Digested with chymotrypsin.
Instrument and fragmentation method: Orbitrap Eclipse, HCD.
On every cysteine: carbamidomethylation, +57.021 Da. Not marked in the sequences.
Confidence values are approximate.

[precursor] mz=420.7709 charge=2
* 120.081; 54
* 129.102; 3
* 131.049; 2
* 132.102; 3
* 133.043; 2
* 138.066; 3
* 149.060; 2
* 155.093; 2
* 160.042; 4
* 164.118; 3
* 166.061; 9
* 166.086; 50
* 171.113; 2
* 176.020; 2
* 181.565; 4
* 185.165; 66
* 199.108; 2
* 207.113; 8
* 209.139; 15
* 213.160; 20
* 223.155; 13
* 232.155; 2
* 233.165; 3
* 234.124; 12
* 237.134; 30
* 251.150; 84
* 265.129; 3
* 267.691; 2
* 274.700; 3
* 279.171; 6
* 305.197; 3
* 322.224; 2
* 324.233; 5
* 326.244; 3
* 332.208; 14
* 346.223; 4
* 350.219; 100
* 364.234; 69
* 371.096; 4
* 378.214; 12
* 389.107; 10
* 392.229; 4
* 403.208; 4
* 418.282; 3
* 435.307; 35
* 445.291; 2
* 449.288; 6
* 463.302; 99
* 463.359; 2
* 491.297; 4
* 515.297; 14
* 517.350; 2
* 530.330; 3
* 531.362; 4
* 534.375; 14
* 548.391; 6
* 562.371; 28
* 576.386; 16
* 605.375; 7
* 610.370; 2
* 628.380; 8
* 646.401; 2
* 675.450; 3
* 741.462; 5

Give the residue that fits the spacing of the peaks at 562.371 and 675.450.
Gap 113.079: leucine or isoleucine (L/I), residue mass 113.084.

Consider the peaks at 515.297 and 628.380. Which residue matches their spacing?
Peak-to-peak difference 113.083; matches leucine or isoleucine (L/I), residue mass 113.084.

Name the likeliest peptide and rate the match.
VLLHVLF (99%)

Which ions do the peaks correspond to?
350.219 [internal LHV] | 463.302 [b4+] | 364.234 [internal LLH] | 185.165 [a2+] | 120.081 [F immonium] | 166.086 [y1+] | 435.307 [a4+] | 562.371 [b5+] | 213.160 [b2+] | 515.297 [y4+] | 534.375 [a5+] | 628.380 [y5+] | 279.171 [y2+] | 741.462 [y6+] | 675.450 [b6+] | 326.244 [b3+] | 232.155 [b4++] | 445.291 [b4-H2O+]

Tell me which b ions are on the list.
b2, b3, b4, b5 and b6.